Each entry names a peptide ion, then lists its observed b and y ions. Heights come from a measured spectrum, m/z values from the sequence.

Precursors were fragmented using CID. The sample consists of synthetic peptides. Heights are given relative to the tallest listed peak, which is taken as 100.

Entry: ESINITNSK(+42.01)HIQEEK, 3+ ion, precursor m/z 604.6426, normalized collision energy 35
477.256 ... 1% [y7²⁺]
520.772 ... 5% [y8²⁺]
533.257 ... 1% [y4]
577.794 ... 11% [y9²⁺]
628.318 ... 100% [y10²⁺]
640.336 ... 3% [b11²⁺]
684.859 ... 17% [y11²⁺]
741.881 ... 23% [y12²⁺]
798.423 ... 4% [y13²⁺]

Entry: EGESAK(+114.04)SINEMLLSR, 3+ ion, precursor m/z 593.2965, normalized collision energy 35
175.119 ... 4% [y1]
187.071 ... 4% [b2]
244.663 ... 10% [y4²⁺]
262.151 ... 31% [y2]
310.183 ... 6% [y5²⁺]
316.114 ... 3% [b3]
358.664 ... 4% [b6²⁺]
374.705 ... 3% [y6²⁺]
375.235 ... 93% [y3]
402.180 ... 2% [b7²⁺]
403.146 ... 3% [b4]
431.726 ... 30% [y7²⁺]
458.722 ... 4% [b8²⁺]
474.183 ... 7% [b5]
488.319 ... 100% [y4]
515.744 ... 5% [b9²⁺]
531.784 ... 29% [y9²⁺]
580.265 ... 10% [b10²⁺]
619.360 ... 56% [y5]
645.785 ... 12% [b11²⁺]
652.853 ... 42% [y10²⁺]
688.372 ... 20% [y11²⁺]
702.327 ... 13% [b12²⁺]
716.321 ... 9% [b6]
731.888 ... 21% [y12²⁺]
748.402 ... 27% [y6]
758.869 ... 10% [b13²⁺]
802.385 ... 7% [b14²⁺]
803.353 ... 6% [b7]
824.920 ... 3% [y14²⁺]
862.445 ... 58% [y7]
916.437 ... 5% [b8]
975.529 ... 2% [y8]
1030.480 ... 2% [b9]
1062.561 ... 2% [y9]

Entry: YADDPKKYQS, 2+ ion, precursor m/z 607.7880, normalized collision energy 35
234.108 ... 2% [y2]
235.108 ... 28% [b2]
327.184 ... 2% [y5²⁺]
350.135 ... 22% [b3]
375.711 ... 26% [y6²⁺]
397.172 ... 5% [y3]
409.706 ... 2% [b7²⁺]
433.224 ... 18% [y7²⁺]
465.162 ... 65% [b4]
491.237 ... 30% [b8²⁺]
525.267 ... 14% [y4]
526.256 ... 22% [y9²⁺]
555.267 ... 26% [b9²⁺]
562.214 ... 5% [b5]
653.362 ... 3% [y5]
690.309 ... 4% [b6]
750.414 ... 100% [y6]
818.404 ... 8% [b7]
865.441 ... 7% [y7]
980.468 ... 7% [y8]
981.468 ... 14% [b8]

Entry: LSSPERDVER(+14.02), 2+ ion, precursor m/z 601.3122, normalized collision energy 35
189.135 ... 36% [y1]
201.123 ... 3% [b2]
288.155 ... 4% [b3]
318.177 ... 6% [y2]
335.680 ... 2% [b6²⁺]
344.690 ... 22% [y5²⁺]
385.208 ... 4% [b4]
393.193 ... 1% [b7²⁺]
409.212 ... 1% [y6²⁺]
417.246 ... 94% [y3]
442.727 ... 4% [b8²⁺]
457.738 ... 23% [y7²⁺]
501.254 ... 17% [y8²⁺]
507.249 ... 7% [b9²⁺]
514.251 ... 12% [b5]
532.273 ... 21% [y4]
544.770 ... 19% [y9²⁺]
670.352 ... 6% [b6]
688.374 ... 18% [y5]
785.379 ... 100% [b7]
817.416 ... 1% [y6]
884.447 ... 13% [b8]
914.469 ... 7% [y7]
1013.490 ... 98% [b9]

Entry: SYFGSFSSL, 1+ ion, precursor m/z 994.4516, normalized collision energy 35
398.171 ... 2% [b3]
453.234 ... 6% [y4]
455.193 ... 3% [b4]
540.266 ... 6% [y5]
542.225 ... 9% [b5]
597.288 ... 19% [y6]
689.293 ... 34% [b6]
744.356 ... 100% [y7]
776.325 ... 25% [b7]
863.357 ... 82% [b8]

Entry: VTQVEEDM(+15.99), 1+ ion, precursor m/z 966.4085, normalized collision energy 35
281.080 ... 3% [y2]
329.182 ... 5% [b3]
410.123 ... 4% [y3]
428.250 ... 8% [b4]
539.165 ... 30% [y4]
557.293 ... 27% [b5]
638.234 ... 28% [y5]
686.336 ... 48% [b6]
766.292 ... 26% [y6]
801.362 ... 100% [b7]
867.340 ... 5% [y7]

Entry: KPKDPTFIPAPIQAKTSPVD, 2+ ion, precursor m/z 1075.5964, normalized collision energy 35
330.166 ... 2% [y3]
354.250 ... 2% [b3]
417.198 ... 2% [y4]
469.277 ... 28% [b4]
646.341 ... 6% [y6]
667.377 ... 2% [b6]
668.877 ... 3% [y13²⁺]
717.378 ... 8% [y7]
742.411 ... 1% [y14²⁺]
752.930 ... 10% [b14²⁺]
814.446 ... 16% [b7]
816.977 ... 13% [b15²⁺]
841.462 ... 8% [y16²⁺]
845.436 ... 8% [y8]
867.501 ... 14% [b16²⁺]
898.975 ... 6% [y17²⁺]
911.017 ... 74% [b17²⁺]
927.530 ... 92% [b8]
958.520 ... 3% [y9]
959.543 ... 7% [b18²⁺]
963.023 ... 75% [y18²⁺]
1009.078 ... 85% [b19²⁺]
1011.549 ... 28% [y19²⁺]
1024.583 ... 7% [b9]
1055.573 ... 16% [y10]
1095.620 ... 20% [b10]
1126.610 ... 4% [y11]
1192.672 ... 2% [b11]
1223.663 ... 100% [y12]
1305.757 ... 10% [b12]
1336.747 ... 12% [y13]
1433.815 ... 9% [b13]
1483.816 ... 3% [y14]
1504.852 ... 10% [b14]
1632.947 ... 5% [b15]
1681.916 ... 86% [y16]
1733.995 ... 4% [b16]
1796.943 ... 13% [y17]
1821.027 ... 3% [b17]

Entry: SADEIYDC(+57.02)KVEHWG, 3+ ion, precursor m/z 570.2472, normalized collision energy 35
274.103 ... 2% [b3]
403.146 ... 3% [b4]
458.211 ... 8% [y7²⁺]
515.724 ... 6% [y8²⁺]
516.230 ... 7% [b5]
528.220 ... 2% [y4]
597.256 ... 15% [y9²⁺]
627.289 ... 2% [y5]
653.798 ... 19% [y10²⁺]
679.293 ... 2% [b6]
718.319 ... 9% [y11²⁺]
724.312 ... 4% [b12²⁺]
775.833 ... 100% [y12²⁺]
794.320 ... 1% [b7]
811.351 ... 4% [y13²⁺]
915.414 ... 1% [y7]

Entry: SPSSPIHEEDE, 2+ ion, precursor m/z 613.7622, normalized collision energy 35
185.092 ... 9% [b2]
263.087 ... 15% [y2]
272.124 ... 3% [b3]
353.680 ... 2% [b7²⁺]
359.156 ... 14% [b4]
386.161 ... 4% [y6²⁺]
392.130 ... 3% [y3]
434.688 ... 23% [y7²⁺]
456.209 ... 5% [b5]
478.204 ... 3% [y8²⁺]
482.722 ... 11% [b9²⁺]
521.173 ... 23% [y4]
521.720 ... 22% [y9²⁺]
540.236 ... 100% [b10²⁺]
569.293 ... 21% [b6]
570.246 ... 44% [y10²⁺]
658.231 ... 18% [y5]
706.352 ... 13% [b7]
771.316 ... 1% [y6]
835.394 ... 9% [b8]
868.368 ... 54% [y7]
955.400 ... 24% [y8]
964.437 ... 36% [b9]
1042.432 ... 23% [y9]
1079.464 ... 18% [b10]

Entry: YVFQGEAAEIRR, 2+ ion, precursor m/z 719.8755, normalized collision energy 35
263.139 ... 25% [b2]
331.220 ... 3% [y2]
358.214 ... 14% [y6²⁺]
410.207 ... 9% [b3]
422.735 ... 3% [y7²⁺]
444.304 ... 52% [y3]
451.246 ... 10% [y8²⁺]
515.275 ... 15% [y9²⁺]
538.266 ... 6% [b4]
573.347 ... 7% [y4]
588.810 ... 100% [y10²⁺]
595.287 ... 4% [b5]
632.820 ... 2% [b11²⁺]
638.344 ... 15% [y11²⁺]
644.384 ... 17% [y5]
724.330 ... 2% [b6]
795.367 ... 5% [b7]
844.464 ... 5% [y7]
866.404 ... 8% [b8]
901.485 ... 26% [y8]
995.447 ... 21% [b9]
1029.544 ... 7% [y9]
1108.531 ... 2% [b10]
1176.612 ... 9% [y10]
1264.632 ... 43% [b11]

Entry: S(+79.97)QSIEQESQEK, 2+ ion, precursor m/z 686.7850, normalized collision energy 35
276.155 ... 6% [y2]
296.064 ... 16% [b2]
383.096 ... 7% [b3]
404.214 ... 8% [y3]
491.246 ... 31% [y4]
495.741 ... 1% [y8²⁺]
496.180 ... 7% [b4]
539.257 ... 1% [y9²⁺]
603.286 ... 13% [y10²⁺]
620.289 ... 55% [y5]
625.223 ... 12% [b5]
748.347 ... 29% [y6]
753.281 ... 3% [b6]
877.390 ... 100% [y7]
882.324 ... 10% [b7]
969.356 ... 3% [b8]
990.474 ... 16% [y8]
1077.506 ... 31% [y9]
1097.415 ... 4% [b9]
1226.457 ... 8% [b10]

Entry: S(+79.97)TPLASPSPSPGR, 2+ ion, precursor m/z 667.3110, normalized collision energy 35
329.193 ... 13% [y3]
416.225 ... 1% [y4]
479.190 ... 9% [b4]
484.762 ... 10% [y10²⁺]
513.278 ... 18% [y5]
533.288 ... 100% [y11²⁺]
550.227 ... 18% [b5]
600.310 ... 15% [y6]
637.259 ... 12% [b6]
697.363 ... 68% [y7]
734.312 ... 1% [b7]
784.395 ... 88% [y8]
821.344 ... 4% [b8]
855.432 ... 14% [y9]
968.516 ... 6% [y10]
1005.429 ... 4% [b10]
1065.569 ... 2% [y11]
1159.503 ... 1% [b12]